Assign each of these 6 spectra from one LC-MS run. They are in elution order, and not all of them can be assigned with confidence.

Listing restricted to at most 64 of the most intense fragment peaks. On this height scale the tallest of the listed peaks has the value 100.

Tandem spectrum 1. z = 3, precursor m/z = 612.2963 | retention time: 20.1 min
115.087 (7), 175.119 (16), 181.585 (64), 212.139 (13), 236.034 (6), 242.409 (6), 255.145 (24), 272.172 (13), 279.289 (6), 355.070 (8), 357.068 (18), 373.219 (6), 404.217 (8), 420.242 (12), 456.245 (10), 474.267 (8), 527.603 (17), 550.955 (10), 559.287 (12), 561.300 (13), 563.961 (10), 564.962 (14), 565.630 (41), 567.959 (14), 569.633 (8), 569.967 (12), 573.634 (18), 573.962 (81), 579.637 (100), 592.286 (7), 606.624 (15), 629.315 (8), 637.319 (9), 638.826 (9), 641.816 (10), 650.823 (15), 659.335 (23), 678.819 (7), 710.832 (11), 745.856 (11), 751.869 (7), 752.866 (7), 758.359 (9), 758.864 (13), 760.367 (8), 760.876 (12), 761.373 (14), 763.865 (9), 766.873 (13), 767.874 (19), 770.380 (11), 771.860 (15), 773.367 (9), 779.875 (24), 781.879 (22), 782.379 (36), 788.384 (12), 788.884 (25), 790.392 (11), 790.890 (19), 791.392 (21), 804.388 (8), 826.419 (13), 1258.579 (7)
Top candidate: [TMTpro]-DSSGRS[Phospho]SGRSTTPR (tentative); [TMTpro]-DSSGRSS[Phospho]GRSTTPR (tentative); [TMTpro]-DSSGRSSGRS[Phospho]TTPR (doubtful); [TMTpro]-DS[Phospho]SGRSSGRSTTPR (doubtful)
These differ only in where the modification sits.
Annotated peaks, assuming the first:
ion	m/z
y1	175.119
y2-NH3	255.145
y2	272.172
y3	373.219
b5++	404.217
b1	420.242
y4	474.267
y5	561.300
precursor-H3PO4+++	579.637
precursor-NH3+++	606.624
y13-H3PO4++	659.335

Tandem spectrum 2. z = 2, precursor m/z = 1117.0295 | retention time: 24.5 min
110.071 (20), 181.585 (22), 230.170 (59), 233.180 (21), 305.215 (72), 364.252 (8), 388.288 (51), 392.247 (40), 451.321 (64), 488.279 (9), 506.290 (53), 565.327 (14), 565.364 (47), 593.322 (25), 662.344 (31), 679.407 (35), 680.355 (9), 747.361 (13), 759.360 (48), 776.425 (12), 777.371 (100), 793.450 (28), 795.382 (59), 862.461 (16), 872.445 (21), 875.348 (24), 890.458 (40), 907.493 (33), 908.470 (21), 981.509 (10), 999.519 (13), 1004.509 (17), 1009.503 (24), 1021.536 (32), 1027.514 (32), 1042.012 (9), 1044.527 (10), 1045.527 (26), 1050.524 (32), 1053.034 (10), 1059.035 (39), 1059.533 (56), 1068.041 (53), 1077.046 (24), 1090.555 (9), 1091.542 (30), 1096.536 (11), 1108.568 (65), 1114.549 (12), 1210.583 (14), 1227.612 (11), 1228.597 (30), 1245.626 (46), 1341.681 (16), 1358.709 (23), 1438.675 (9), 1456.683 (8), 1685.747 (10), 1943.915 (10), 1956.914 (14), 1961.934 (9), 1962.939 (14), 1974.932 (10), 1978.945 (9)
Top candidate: [TMTpro]-SNSS[Phospho]DIHSNNNNNK[TMTpro] (fairly confident); [TMTpro]-SNSSDIHS[Phospho]NNNNNK[TMTpro] (doubtful)
These differ only in where the modification sits.
Theoretical neutral mass: 2232.0417 Da; Precursor mass error: +1.2 ppm
Annotated peaks, assuming the first:
ion	m/z
imm. H	110.071
tag ion	305.215
a1	364.252
b1	392.247
y1	451.321
b2-H2O	488.279
b2	506.290
a3	565.327
y2	565.364
b3	593.322
b4-H3PO4	662.344
y3	679.407
y4-NH3	776.425
b5-H3PO4	777.371
y4	793.450
b5	875.348
b6-H3PO4	890.458
y5	907.493
y6-NH3	1004.509
y6	1021.536
b7-H3PO4	1027.514
precursor-H3PO4++	1068.041
y7-H2O	1090.555
y7-NH3	1091.542
y7	1108.568
b8-H3PO4	1114.549
y8-H2O	1227.612
b9-H3PO4	1228.597
y8	1245.626
y9-NH3	1341.681
y9	1358.709
b11-H3PO4	1456.683

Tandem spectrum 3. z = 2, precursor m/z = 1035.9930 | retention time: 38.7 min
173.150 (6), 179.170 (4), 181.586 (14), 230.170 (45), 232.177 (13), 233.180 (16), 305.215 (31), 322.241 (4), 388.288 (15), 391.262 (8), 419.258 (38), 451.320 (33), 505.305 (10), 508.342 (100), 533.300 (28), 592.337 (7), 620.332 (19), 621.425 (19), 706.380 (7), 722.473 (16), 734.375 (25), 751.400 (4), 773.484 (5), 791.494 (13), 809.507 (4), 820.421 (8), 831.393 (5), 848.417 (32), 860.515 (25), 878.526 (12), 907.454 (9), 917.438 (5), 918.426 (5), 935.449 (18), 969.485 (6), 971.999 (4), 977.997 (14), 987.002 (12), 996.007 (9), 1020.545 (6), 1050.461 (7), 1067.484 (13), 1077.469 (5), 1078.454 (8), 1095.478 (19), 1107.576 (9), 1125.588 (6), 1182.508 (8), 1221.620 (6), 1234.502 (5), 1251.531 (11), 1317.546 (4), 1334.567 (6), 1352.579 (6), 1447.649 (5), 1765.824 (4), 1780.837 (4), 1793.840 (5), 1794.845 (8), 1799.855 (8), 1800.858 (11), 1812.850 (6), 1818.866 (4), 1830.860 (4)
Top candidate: [TMTpro]-NNSNNSC[Carbamidomethyl]SS[Phospho]TIGK[TMTpro] (fairly confident); [TMTpro]-NNSNNSC[Carbamidomethyl]S[Phospho]STIGK[TMTpro] (doubtful)
These differ only in where the modification sits.
Theoretical neutral mass: 2069.9698 Da; Precursor mass error: +0.8 ppm
Annotated peaks, assuming the first:
ion	m/z
tag ion	305.215
a1	391.262
b1	419.258
y1	451.320
a2	505.305
y2	508.342
b2	533.300
a3	592.337
b3	620.332
y3	621.425
a4	706.380
y4	722.473
b4	734.375
y5-H3PO4	791.494
a5	820.421
b5-NH3	831.393
b5	848.417
y6-H3PO4	878.526
a6	907.454
b6-H2O	917.438
b6-NH3	918.426
b6	935.449
precursor-H3PO4++	987.002
a7	1067.484
b7-H2O	1077.469
b7-NH3	1078.454
b7	1095.478
y8-H3PO4	1125.588
b8	1182.508
b9-H3PO4	1251.531
b10-H3PO4	1352.579

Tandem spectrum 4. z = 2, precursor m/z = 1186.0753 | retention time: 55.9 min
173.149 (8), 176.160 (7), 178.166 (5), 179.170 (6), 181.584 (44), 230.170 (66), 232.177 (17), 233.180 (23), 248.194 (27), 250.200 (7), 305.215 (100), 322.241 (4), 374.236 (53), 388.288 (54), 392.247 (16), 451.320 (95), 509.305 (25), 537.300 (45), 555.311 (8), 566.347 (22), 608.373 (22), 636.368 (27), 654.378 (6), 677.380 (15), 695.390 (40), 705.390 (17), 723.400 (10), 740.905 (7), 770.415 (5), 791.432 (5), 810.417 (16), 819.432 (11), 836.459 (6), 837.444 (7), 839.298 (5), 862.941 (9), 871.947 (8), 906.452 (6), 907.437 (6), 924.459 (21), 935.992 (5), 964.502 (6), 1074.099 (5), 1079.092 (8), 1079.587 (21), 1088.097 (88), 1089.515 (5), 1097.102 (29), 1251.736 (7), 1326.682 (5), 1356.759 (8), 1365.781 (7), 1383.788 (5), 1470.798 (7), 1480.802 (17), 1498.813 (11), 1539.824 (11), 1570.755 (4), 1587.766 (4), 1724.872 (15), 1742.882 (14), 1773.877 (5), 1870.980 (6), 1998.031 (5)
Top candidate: [TMTpro]-S[Phospho]YVS[Phospho]NK[TMTpro]NDEDK[TMTpro] (confident)
Theoretical neutral mass: 2370.1327 Da; Precursor mass error: +1.4 ppm
Annotated peaks:
ion	m/z
tag ion	305.215
y1	451.320
b2-H3PO4	537.300
y2	566.347
b3-H3PO4	636.368
y3-H2O	677.380
y3	695.390
y8-H3PO4++	770.415
y4	810.417
y5-H2O	906.452
y5-NH3	907.437
y5	924.459
y6	1356.759
y7	1470.798
y8-H3PO4	1539.824

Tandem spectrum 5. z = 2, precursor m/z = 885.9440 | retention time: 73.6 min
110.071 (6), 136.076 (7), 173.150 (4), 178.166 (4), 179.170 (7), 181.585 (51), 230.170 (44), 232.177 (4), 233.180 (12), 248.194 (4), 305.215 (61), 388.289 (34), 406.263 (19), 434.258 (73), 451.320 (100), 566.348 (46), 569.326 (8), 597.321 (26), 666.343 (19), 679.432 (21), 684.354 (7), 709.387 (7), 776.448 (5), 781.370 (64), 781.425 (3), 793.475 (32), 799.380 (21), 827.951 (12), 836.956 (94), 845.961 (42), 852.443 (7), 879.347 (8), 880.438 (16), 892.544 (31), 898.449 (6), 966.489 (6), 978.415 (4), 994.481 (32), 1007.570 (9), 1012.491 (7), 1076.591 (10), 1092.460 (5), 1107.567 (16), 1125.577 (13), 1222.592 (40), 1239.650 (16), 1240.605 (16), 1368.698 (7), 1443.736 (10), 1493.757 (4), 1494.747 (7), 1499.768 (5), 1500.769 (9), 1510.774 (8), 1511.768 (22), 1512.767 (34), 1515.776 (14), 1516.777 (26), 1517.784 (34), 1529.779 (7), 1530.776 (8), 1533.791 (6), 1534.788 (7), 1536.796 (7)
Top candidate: [TMTpro]-EYS[Phospho]DVNIDK[TMTpro] (confident)
Theoretical neutral mass: 1769.8734 Da; Precursor mass error: +0.0 ppm
Annotated peaks:
ion	m/z
imm. Y	136.076
tag ion	305.215
a1	406.263
b1	434.258
y1	451.320
y2	566.348
a2	569.326
b2	597.321
b3-H3PO4	666.343
y3	679.432
y4-NH3	776.448
b4-H3PO4	781.370
y4	793.475
precursor-H3PO4++	836.956
b4	879.347
b5-H3PO4	880.438
y5	892.544
b5	978.415
b6-H3PO4	994.481
y6	1007.570
y7-H3PO4	1076.591
b6	1092.460
b7-H3PO4	1107.567
b8-H3PO4	1222.592
y8-H3PO4	1239.650

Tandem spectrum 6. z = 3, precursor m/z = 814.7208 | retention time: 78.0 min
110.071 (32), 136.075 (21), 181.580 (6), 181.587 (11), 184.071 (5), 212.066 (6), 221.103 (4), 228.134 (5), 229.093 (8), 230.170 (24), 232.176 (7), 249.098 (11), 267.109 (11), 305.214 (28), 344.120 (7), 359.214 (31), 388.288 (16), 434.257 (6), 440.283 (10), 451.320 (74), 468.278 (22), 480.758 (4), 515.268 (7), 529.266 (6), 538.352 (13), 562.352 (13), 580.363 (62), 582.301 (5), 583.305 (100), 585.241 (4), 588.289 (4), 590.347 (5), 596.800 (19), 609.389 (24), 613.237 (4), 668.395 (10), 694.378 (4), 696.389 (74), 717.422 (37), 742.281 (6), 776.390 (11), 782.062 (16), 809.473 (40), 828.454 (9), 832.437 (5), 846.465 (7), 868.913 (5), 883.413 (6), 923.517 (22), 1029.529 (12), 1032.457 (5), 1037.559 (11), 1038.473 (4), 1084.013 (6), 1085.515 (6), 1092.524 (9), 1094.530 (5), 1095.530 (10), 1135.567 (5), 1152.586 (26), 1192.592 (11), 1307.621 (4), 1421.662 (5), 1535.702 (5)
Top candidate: [TMTpro]-YDILNNDYS[Phospho]NEHEK[TMTpro] (confident)
Theoretical neutral mass: 2441.1397 Da; Precursor mass error: +0.3 ppm
Annotated peaks:
ion	m/z
imm. H	110.071
imm. Y	136.075
internal LN	228.134
internal NN	229.093
internal EH-H2O	249.098
internal EH	267.109
tag ion	305.214
internal NND	344.120
y3++	359.214
a1	440.283
y1	451.320
b1	468.278
y5++	480.758
y6-H3PO4++	515.268
y2-H2O	562.352
y2	580.363
b2	583.305
y7-H3PO4++	596.800
a3	668.395
b3	696.389
y3	717.422
precursor-H3PO4+++	782.062
b4	809.473
y4-H2O	828.454
y4	846.465
b5	923.517
y6-H3PO4	1029.529
b6	1037.559
b7-NH3	1135.567
b7	1152.586
y7-H3PO4	1192.592
y8-H3PO4	1307.621
y9-H3PO4	1421.662
y10-H3PO4	1535.702

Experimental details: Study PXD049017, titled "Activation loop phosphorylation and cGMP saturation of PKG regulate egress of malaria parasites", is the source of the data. The biological source of the sample is Plasmodium falciparum 3D7. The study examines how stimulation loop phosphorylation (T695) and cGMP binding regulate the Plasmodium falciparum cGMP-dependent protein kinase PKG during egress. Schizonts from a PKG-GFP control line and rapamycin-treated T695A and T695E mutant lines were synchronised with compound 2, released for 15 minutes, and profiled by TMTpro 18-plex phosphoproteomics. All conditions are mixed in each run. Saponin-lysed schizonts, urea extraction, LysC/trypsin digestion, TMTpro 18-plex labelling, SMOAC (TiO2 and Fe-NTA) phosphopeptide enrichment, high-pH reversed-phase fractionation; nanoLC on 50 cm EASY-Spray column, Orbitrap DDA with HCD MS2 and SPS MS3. The sample: strain: 3D7; material: schizonts; treatment: compound 2 for 2 h then washout for 15 min; extract: phosphopeptides (SMOAC TiO2 and Fe-NTA), high pH reversed-phase fraction; tmt mix: PKG-GFP control, pkg T695A and pkg T695E lines (rapamycin treated), 3 biological x 2 technical replicates; fraction: 4. The digesting enzyme was trypsin. Acquisition: HCD on Orbitrap Eclipse.